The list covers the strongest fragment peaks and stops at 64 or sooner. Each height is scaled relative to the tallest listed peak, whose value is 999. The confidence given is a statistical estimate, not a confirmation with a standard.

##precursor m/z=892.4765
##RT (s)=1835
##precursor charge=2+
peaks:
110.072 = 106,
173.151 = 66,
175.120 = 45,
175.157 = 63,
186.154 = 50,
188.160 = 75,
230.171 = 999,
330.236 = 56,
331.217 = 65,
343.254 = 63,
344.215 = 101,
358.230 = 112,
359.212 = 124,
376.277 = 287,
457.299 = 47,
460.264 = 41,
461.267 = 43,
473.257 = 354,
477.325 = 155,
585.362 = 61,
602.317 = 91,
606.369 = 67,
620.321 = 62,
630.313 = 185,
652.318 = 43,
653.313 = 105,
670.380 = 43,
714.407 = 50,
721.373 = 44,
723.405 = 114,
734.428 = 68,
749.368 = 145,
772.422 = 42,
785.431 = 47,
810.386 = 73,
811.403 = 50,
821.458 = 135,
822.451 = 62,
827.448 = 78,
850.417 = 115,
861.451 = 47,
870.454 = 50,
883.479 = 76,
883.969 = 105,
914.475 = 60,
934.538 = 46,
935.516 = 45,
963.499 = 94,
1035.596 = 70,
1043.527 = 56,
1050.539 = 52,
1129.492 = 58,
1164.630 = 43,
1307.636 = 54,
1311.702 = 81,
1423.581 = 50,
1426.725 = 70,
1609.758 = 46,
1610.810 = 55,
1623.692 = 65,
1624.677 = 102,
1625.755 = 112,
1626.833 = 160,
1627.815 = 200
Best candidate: [+229.1629]-QDFETLSQETK[+229.1629] (99%)
Calculated monoisotopic mass: 1782.9405 Da | Precursor mass error: -1.2 ppm | Matched intensity: 53% | Backbone bonds with an ion: 10 of 10
Matched peaks:
230.171,intact tag
473.257,b2
376.277,y1
477.325,y2
749.368,b4
821.458,y5
850.417,b5
358.230,b1
883.969,parent-NH3 2+
963.499,b6
602.317,b3-H2O
1311.702,y9
883.479,parent-H2O 2+
1035.596,y7
1426.725,y10
734.428,y4
606.369,y3
620.321,b3
330.236,a1
1307.636,b9
1050.539,b7
934.538,y6
721.373,a4
1164.630,y8

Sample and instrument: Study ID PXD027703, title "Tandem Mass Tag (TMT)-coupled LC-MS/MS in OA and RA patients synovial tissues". Source species: Homo sapiens. For digestion, trypsin was used. MS instrument: Q Exactive | fragmentation: HCD.